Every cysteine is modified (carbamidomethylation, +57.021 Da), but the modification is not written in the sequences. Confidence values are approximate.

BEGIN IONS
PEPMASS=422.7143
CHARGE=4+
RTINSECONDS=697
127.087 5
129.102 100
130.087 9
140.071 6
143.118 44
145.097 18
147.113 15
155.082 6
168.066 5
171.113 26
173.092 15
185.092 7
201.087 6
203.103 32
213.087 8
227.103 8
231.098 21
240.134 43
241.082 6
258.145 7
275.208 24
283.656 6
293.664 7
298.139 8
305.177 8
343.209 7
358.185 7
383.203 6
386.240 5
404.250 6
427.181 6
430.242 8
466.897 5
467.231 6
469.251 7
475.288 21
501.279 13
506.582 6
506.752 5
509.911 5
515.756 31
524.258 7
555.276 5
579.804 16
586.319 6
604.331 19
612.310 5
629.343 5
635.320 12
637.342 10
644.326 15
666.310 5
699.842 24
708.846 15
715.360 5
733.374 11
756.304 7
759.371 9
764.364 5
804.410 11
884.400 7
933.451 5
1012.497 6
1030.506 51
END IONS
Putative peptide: VATEEKPEAEEAEKK
Estimated probability: 99%
Formula: C71H118N18O29; Error: -1.8 ppm; Bonds covered: 13 of 14; Neutral mass: 1686.828 Da; Stretches of unproven order: V1-A2
Peak labels: y(1) 147.11; y(2) 275.21; y(3) 404.25; y(4) 475.29; y(5) 604.33; y(6) 733.37; y(7) 804.41; y(8) 933.45; y(8)^2 467.23; y(9) 1030.51; y(9)^2 515.76; y(10)^2 579.80; y(11)^2 644.33; y(12)^2 708.85; y(13)^2 759.37; y(13)^3 506.58; b(2) 171.11; y(1)-H2O 129.10; y(1)-NH3 130.09; y(3)-H2O 386.24; y(5)-H2O 586.32; y(5)-H2O^2 293.66; y(6)-H2O 715.36; y(6)-H2O^2 358.19; y(9)-H2O 1012.50; y(9)-H2O^2 506.75; y(11)-H2O^2 635.32; y(12)-H2O^2 699.84; a(2) 143.12; internal AT-CO 145.10; internal AT-H2O 155.08; internal AT 173.09; internal EA 201.09; internal TE-CO 203.10; internal TE-H2O 213.09; internal PE 227.10; internal TE 231.10; internal EK-H2O 240.13; internal EK 258.15; internal PEA 298.14; internal PEAE 427.18

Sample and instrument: The sample: run type: standard. The fragments were produced by HCD. Origin: chemical peptide synthesis.